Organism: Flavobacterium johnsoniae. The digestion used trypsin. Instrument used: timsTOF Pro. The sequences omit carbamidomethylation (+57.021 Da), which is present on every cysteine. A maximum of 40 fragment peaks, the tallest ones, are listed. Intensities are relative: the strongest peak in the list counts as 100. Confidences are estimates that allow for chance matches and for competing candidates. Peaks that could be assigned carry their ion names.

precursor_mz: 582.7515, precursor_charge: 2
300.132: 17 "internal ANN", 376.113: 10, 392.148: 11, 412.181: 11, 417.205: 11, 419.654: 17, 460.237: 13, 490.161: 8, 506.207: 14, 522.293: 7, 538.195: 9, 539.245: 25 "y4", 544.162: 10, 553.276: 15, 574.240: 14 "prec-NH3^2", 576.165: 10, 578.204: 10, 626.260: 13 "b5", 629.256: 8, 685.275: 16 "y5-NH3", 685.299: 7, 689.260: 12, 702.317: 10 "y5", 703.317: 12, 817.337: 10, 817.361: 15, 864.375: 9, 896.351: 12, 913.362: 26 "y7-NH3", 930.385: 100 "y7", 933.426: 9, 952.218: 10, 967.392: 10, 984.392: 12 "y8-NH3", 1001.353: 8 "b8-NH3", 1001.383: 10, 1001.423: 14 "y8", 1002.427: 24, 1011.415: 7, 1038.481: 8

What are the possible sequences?
YANNYDYNK (99%)